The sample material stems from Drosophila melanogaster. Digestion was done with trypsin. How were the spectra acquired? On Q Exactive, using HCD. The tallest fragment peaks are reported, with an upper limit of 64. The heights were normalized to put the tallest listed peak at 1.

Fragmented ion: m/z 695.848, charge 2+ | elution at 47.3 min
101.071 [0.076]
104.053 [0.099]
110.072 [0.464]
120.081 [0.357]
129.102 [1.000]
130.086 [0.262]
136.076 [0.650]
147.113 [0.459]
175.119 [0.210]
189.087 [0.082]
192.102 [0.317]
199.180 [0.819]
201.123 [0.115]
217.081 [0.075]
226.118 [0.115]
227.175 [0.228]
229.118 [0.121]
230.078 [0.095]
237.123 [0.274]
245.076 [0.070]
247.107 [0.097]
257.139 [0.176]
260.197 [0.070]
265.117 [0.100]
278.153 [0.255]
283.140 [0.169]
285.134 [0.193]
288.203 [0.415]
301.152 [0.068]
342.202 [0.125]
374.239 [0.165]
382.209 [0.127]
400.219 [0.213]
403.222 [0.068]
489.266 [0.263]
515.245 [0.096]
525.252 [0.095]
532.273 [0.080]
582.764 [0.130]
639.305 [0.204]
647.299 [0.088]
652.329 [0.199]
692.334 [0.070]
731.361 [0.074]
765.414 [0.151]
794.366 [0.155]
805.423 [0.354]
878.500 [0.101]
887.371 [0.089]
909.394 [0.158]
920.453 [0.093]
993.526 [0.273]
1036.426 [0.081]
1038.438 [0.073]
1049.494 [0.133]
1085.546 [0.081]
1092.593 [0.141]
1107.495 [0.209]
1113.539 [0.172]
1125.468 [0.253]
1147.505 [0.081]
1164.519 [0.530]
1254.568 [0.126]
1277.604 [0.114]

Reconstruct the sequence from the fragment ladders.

At charge 2+, a precursor m/z of 695.848 gives a neutral mass of 1389.681 Da.

y series, read from the C-terminus, beginning at water plus a proton (19.018):
y1 147.113: +128.095 = K
y2 278.153: +131.040 = M
y? 692.334: +414.181 = a gap of unknown composition
y? 805.423: +113.089 = L/I
y? 920.453: +115.030 = D
y? 1049.494: +129.041 = E
y? 1164.519: +115.025 = D
y? 1277.604: +113.085 = L/I
Subtract the last y ion from the whole peptide (MH+): 113.08 = L/I

b ions in order from the N-terminus, measured from a proton (1.007):
b2 227.175: +226.168 = a gap consistent with L/I + L/I
b3 342.202: +115.027 = D
b? 1113.539: +771.337 = a gap of unknown composition
Delta mass, final b ion to full peptide (MH+ minus water): 259.14 = a gap that could be K + M

Result: LLDEDL<414.181>MK, incomplete where a mass is shown. L stands for leucine or isoleucine, which have the same mass.

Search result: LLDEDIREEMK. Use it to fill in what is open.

414.181: REE, 414.186 by calculation
Peptide mass: 1389.681 Da (calculated).

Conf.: almost certain
Annotation: 129.10 y(1)-H2O, 199.18 a(2), 1164.52 y(9), 147.11 y(1), 805.42 y(6), 130.09 y(1)-NH3, 278.15 y(2), 227.18 b(2), 639.31 y(10) 2+, 1113.54 b(9), 1049.49 y(8), 582.76 y(9) 2+, 342.20 b(3), 1277.60 y(10), 104.05 immonium M, 525.25 y(8) 2+, 920.45 y(7), 1085.55 a(9), 692.33 y(5)